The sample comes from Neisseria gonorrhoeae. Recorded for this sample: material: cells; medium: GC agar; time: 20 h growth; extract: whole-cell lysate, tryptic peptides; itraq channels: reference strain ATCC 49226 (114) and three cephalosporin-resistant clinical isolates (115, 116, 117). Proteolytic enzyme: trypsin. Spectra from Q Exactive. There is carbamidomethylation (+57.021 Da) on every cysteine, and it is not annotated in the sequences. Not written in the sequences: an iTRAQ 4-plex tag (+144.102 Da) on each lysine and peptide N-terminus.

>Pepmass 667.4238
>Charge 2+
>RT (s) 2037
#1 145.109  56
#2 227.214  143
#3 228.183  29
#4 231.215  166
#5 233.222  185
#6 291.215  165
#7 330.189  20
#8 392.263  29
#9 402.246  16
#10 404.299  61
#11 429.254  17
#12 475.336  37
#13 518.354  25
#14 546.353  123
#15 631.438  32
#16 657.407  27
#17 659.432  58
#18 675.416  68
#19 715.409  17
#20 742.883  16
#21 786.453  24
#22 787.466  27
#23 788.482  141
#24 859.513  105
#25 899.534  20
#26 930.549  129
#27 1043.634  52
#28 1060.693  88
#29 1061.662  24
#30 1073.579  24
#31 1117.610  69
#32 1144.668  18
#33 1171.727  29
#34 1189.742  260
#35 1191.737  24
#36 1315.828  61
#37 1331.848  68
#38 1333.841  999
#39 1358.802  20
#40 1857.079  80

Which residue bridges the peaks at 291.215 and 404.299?
A difference of 113.084 is observed; it matches leucine or isoleucine (L/I), residue mass 113.084.

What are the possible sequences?
- EKIEAALK (99%)

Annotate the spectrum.
145.109: whole tag | 291.215: y1 | 404.299: y2 | 475.336: y3 | 518.354: a2 | 546.353: b2 | 631.438: a3 | 657.407: y5-H2O | 659.432: b3 | 675.416: y5 | 788.482: b4 | 859.513: b5 | 930.549: b6 | 1043.634: b7 | 1060.693: y7 | 1333.841: prec

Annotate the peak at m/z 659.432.
You are looking at b3 at m/z 659.432, which corresponds to the first 3 residues (EKI), charge 1+.

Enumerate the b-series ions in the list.
b2, b3, b4, b5, b6 and b7.